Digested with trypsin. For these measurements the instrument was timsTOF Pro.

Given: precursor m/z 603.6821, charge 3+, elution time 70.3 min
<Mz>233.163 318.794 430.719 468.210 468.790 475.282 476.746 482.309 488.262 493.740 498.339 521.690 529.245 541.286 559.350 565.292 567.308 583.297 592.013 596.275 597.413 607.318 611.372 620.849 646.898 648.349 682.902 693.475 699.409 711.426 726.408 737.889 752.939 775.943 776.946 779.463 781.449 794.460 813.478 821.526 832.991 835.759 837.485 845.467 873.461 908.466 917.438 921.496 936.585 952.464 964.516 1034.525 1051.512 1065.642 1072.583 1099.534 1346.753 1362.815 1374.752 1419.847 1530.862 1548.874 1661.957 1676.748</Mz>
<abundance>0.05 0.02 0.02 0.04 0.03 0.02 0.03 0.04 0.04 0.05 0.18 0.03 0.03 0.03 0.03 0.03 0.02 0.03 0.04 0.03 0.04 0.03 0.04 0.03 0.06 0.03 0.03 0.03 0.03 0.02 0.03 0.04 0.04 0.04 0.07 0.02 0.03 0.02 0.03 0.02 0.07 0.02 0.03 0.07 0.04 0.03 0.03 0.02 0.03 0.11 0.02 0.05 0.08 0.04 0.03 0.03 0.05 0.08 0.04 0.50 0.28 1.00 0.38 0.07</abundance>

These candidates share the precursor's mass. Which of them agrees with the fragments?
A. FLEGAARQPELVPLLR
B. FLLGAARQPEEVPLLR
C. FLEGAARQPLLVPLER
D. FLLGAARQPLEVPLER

Option A.

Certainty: near certain
Labelled peaks: {"y4": 498.339, "y5 +V": 597.413, "y8 +PEL": 936.585, "y8^2": 468.790, "y12": 1362.815, "y13 +G": 1419.847, "y14 +E": 1548.874, "y15 +L": 1661.957, "b8": 873.461, "b10 +PE": 1099.534, "y6-NH3": 693.475, "y7-H2O": 821.526, "y14-H2O": 1530.862, "b9-H2O^2": 476.746, "a2": 233.163}